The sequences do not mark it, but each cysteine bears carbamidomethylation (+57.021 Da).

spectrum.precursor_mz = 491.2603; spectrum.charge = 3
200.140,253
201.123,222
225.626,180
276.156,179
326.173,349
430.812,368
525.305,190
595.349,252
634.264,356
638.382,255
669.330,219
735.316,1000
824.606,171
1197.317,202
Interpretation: AKIPDLVTDENEK - firm
Precursor error: +1.7 ppm | Matched intensity: 67% | Residues the ladder does not order: A1-K2, I3-D5, D9-N11, E12-K13
Identified fragments: y2 at 276.156 | y5 at 634.264 | y6 at 735.316 | b2 at 200.140 | b5 at 525.305 | b6 at 638.382 | VT internal at 201.123 | IPD internal at 326.173

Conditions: Recorded for this sample: organism: Plasmodium falciparum. Proteins were digested with trypsin. Fragmented by HCD.